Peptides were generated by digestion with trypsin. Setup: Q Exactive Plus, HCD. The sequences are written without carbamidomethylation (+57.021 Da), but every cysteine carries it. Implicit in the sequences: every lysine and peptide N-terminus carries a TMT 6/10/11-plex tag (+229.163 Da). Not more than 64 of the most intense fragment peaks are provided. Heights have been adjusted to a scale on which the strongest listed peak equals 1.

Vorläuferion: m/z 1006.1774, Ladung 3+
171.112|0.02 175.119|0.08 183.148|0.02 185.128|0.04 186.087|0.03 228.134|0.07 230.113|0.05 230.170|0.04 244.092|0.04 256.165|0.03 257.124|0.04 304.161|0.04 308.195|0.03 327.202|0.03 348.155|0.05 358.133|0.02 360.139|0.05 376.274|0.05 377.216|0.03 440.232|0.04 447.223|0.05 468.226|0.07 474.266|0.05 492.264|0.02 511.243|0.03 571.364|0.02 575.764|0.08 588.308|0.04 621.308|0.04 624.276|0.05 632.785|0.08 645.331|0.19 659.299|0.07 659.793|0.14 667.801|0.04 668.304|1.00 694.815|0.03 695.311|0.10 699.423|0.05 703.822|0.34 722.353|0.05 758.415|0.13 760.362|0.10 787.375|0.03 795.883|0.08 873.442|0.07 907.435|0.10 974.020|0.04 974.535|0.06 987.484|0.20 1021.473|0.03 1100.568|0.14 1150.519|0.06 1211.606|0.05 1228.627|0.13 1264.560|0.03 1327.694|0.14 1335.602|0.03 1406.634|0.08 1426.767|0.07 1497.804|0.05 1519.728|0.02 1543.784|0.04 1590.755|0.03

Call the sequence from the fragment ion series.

The uncharged mass of the precursor at m/z 1006.1774 (3+) is 3015.510 Da.

y-ion series, C-terminus onward, starting at 19.018 (water plus a proton):
y1 175.119: +156.101 = R
y2 304.161: +129.042 = E
y4 474.266: +170.105 = possibly A + V, or G + L/I
y5 588.308: +114.042 = N
y6 645.331: +57.023 = G
y7 758.415: +113.084 = L/I
y8 873.442: +115.027 = D
y9 987.484: +114.042 = N
y10 1100.568: +113.084 = L/I
y11 1228.627: +128.059 = Q
y12 1327.694: +99.067 = V
y13 1426.767: +99.073 = V
y14 1497.804: +71.037 = A
Between the last y ion and the whole peptide (MH+): 1518.71 = a gap, not read here

b-ion series, N-terminus onward, starting at 1.007 (a proton):
b2 492.264: +491.257 = possibly D + F, or M + M, after taking off the terminal +229.16
b3 621.308: +129.044 = E
b4 722.353: +101.045 = T
b6 907.435: +185.082 = possibly A + N, or G + Q
b7 1021.473: +114.038 = N
b8 1150.519: +129.046 = E
b9 1264.560: +114.041 = N
b10 1335.602: +71.042 = A
b11 1406.634: +71.032 = A
b12 1519.728: +113.094 = L/I
b13 1590.755: +71.027 = A

From these steps alone: [491.257 Da]ET[185.082 Da]NENAALAVVQLNDLGN[170.105 Da]ER. Read L as L or I.

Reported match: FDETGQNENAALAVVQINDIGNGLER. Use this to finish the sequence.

Gap 491.257 -> [TMT6plex]-FD (491.258)
Gap 185.082 -> GQ (185.080)
Gap 170.105 -> GL (170.106)
The whole peptide comes to 3015.510 Da, against 3015.510 measured.

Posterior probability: 99%
Peaks accounted for: 175.12 y1, 230.17 cleaved tag, 256.17 internal AAL, 257.12 internal NAA, 304.16 y2, 327.20 internal VVQ, 358.13 internal NEN, 474.27 y4, 492.26 b2, 588.31 y5, 621.31 b3, 645.33 y6, 722.35 b4, 758.42 y7, 873.44 y8, 907.44 b6, 987.48 y9, 1021.47 b7, 1100.57 y10, 1150.52 b8, 1211.61 y11-NH3, 1228.63 y11, 1264.56 b9, 1327.69 y12, 1335.60 b10, 1406.63 b11, 1426.77 y13, 1497.80 y14, 1519.73 b12, 1590.76 b13